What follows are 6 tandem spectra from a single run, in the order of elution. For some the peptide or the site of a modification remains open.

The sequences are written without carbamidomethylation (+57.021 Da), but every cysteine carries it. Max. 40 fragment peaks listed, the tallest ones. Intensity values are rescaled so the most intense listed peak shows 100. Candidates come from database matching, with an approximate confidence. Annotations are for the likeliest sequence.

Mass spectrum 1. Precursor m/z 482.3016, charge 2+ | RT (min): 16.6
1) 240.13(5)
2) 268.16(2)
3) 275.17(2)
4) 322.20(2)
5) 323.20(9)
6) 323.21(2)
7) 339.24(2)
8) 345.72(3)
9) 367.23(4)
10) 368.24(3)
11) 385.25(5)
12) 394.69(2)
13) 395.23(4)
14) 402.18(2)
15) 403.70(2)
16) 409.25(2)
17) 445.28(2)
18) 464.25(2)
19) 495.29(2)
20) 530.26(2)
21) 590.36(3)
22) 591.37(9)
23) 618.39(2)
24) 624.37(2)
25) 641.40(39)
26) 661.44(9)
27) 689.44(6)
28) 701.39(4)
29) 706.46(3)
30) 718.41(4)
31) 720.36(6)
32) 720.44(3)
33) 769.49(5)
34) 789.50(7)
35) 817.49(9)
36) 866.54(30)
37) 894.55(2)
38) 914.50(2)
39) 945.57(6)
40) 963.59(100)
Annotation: [(275.17, "y2 +QK"), (445.28, "y4 +AV"), (641.40, "y6 +PV"), (769.49, "y7 +K"), (385.25, "y7^2"), (866.54, "y8 +P"), (323.21, "b3 +PPK"), (590.36, "b6 +PVA"), (689.44, "b7 +V"), (817.49, "b8 +Q"), (409.25, "b8^2"), (624.37, "y6-17"), (661.44, "a7"), (789.50, "a8"), (963.59, "prec"), (268.16, "int. PVA"), (495.29, "int. PVAVQ")]
Top candidate: PPKPVAVQK (prob. 0.99)

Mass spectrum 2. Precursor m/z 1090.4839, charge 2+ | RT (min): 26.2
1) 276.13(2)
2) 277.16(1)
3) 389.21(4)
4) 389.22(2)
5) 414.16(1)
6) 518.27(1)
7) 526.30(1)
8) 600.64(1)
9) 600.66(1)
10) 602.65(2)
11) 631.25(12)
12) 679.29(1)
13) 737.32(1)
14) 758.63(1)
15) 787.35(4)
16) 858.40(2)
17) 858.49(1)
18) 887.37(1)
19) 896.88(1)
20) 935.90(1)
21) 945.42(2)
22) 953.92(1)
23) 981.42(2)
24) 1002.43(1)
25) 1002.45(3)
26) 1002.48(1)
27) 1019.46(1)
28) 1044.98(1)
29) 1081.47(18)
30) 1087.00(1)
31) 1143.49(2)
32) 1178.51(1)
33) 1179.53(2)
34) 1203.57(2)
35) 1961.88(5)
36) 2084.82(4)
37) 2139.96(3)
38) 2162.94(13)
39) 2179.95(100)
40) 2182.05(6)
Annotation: [(631.25, "y6"), (787.35, "y7 +R"), (858.40, "y8 +A"), (945.42, "y9 +S"), (1002.45, "y10 +G"), (276.13, "b2 +QF"), (389.22, "b3 +I"), (1178.51, "b10"), (1961.88, "b18"), (981.42, "b18^2"), (887.37, "y17-18^2"), (1081.47, "prec-18^2"), (2179.95, "prec")]
Top candidate: QFIQCDADTVGSARPEADAE (prob. 0.90)

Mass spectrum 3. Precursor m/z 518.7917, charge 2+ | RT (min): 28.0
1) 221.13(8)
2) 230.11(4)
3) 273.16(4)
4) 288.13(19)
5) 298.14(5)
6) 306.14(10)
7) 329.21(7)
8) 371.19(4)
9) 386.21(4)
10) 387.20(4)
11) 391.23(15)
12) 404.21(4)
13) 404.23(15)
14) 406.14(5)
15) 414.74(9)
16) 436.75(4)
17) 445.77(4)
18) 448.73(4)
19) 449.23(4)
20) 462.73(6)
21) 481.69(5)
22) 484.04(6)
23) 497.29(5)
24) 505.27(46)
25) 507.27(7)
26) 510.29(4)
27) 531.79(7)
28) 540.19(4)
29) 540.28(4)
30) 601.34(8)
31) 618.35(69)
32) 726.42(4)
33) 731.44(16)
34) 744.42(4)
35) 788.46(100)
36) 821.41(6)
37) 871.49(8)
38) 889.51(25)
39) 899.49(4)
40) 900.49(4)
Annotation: [(404.23, "y3 +TQR"), (505.27, "y4 +T"), (618.35, "y5 +I"), (731.44, "y6 +L"), (788.46, "y7 +G"), (889.51, "y8 +T"), (306.14, "b3 +FTG"), (386.21, "y3-18"), (387.20, "y3-17"), (871.49, "y8-18"), (288.13, "b3-18"), (221.13, "a2")]
Top candidate: FTGLITTQR (prob. 0.99)

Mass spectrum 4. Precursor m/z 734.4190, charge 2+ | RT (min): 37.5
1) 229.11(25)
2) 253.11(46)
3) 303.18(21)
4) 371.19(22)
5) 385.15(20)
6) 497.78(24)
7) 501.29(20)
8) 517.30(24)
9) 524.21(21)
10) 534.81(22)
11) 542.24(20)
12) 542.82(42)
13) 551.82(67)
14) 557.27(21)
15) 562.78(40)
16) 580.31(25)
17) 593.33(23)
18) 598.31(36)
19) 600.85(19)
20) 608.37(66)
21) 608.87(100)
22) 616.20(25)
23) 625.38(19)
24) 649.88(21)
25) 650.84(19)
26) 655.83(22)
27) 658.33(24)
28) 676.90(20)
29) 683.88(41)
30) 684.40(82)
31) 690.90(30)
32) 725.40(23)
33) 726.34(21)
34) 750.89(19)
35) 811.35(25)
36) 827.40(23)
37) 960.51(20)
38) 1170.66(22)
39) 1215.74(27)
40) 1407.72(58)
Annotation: no assignments
Top candidate: none found

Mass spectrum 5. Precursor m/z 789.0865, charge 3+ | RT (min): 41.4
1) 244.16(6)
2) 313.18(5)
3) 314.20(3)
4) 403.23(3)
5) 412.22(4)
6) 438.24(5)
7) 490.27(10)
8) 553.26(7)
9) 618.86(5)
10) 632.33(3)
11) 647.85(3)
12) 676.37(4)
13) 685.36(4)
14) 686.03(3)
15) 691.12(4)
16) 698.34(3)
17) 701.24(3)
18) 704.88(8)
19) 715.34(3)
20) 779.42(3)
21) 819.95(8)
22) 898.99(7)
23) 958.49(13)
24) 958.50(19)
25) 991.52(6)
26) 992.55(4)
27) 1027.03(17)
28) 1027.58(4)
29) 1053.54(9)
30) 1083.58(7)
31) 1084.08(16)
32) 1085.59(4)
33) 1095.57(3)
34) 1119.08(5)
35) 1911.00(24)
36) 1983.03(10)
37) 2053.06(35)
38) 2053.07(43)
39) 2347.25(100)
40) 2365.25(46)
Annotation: [(244.16, "y2 +PK"), (676.37, "y6"), (958.50, "y9 +PAN"), (1911.00, "y18"), (991.52, "y19^2 +A"), (2053.07, "y20 +A"), (1027.03, "y20^2"), (1083.58, "y21^2 +I"), (1119.08, "y22^2 +A"), (647.85, "b13^2"), (412.22, "y4-18"), (438.24, "b5-17"), (553.26, "b6-17"), (490.27, "b10-18^2"), (779.42, "b16-18^2"), (2365.25, "prec"), (1084.08, "y21^2 M+1")]
Top candidate: QAIAADSALRPAEIPANFVADPK (prob. 0.90)

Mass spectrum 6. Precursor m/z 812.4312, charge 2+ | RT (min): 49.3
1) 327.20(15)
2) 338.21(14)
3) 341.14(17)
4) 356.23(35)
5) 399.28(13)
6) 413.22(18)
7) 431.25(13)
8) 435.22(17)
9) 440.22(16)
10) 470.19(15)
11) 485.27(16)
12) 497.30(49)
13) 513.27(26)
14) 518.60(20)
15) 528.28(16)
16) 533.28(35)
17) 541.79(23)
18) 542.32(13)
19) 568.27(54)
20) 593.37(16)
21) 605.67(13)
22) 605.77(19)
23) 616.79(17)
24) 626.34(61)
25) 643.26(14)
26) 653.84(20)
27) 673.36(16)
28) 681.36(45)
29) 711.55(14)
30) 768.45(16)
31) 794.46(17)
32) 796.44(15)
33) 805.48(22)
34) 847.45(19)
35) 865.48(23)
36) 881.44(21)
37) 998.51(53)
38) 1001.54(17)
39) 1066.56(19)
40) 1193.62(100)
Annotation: [(431.25, "y4"), (998.51, "y10"), (497.30, "b6"), (626.34, "b7 +E"), (1193.62, "b13"), (327.20, "int. LAAA"), (568.27, "int. PGDAVQ")]
Top candidate: AVLAAAEPGDAVQILAD (prob. 0.45) or anything else (prob. 0.55)

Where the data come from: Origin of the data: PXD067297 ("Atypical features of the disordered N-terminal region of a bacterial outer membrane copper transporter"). Sample source (organism): Caulobacter vibrioides NA1000. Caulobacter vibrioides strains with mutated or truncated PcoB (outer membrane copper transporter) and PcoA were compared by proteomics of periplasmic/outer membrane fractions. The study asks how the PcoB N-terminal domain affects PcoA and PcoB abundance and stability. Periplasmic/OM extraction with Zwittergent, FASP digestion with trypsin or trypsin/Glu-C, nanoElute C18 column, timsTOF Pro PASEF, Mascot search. Sample conditions: strain: NA1000; medium: PYE. Enzymatic digestion was performed using trypsin. Instrument | timsTOF Pro.